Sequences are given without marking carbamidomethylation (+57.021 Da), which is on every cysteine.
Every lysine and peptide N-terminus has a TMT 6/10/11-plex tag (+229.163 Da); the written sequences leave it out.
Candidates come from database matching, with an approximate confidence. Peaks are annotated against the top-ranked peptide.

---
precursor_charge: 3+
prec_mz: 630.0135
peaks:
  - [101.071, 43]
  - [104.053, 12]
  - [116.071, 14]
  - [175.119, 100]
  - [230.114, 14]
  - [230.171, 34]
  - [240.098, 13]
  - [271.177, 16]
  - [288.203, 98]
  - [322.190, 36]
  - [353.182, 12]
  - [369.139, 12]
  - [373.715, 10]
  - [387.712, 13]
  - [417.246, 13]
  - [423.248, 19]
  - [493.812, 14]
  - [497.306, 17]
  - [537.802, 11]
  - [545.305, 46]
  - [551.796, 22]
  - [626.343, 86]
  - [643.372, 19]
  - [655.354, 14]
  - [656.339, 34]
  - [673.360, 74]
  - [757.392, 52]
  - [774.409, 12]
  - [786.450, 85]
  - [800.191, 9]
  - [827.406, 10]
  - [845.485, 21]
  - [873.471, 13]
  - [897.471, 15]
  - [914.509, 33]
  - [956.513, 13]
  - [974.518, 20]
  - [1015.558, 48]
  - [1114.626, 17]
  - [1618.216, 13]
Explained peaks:
mz,ion
175.119,y(1)
288.203,y(2)
626.343,b(3)-NH3
786.450,y(6)
673.360,y(5)
757.392,b(4)-NH3
1015.558,y(8)
545.305,y(4)
101.071,Imm-Q
322.190,b(3)++
656.339,y(5)-NH3
230.171,intact tag
914.509,y(7)
551.796,b(7)++
845.485,a(5)
974.518,b(6)
643.372,b(3)
1114.626,y(9)
497.306,b(2)-NH3
271.177,y(2)-NH3
897.471,y(7)-NH3
230.114,int. TQ
655.354,y(5)-H2O
956.513,b(6)-H2O
873.471,b(5)
387.712,b(4)++
417.246,y(3)
774.409,b(4)
104.053,Imm-M
Top candidate: RQEMVTQLQQELR, 99%
PTMs: only the fixed ones | Elemental formula: C76[13C]4H139N24[15N]O25S | Monoisotopic mass: 1887.0199 Da | Share of listed intensity explained: 88% | Bonds covered: 10 of 12 | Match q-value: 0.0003 | Species: Homo sapiens | Measured neutral mass: 1887.019 Da | Residues the ladder does not order: R1-E3

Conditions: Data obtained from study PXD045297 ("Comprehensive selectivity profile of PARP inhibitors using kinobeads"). Derived from Homo sapiens. Conditions of this sample: material: lysate mix of HEK293, K-562, HepG2 cells and placenta; method: kinobeads pull-down, TMT labelled. Protease used: trypsin.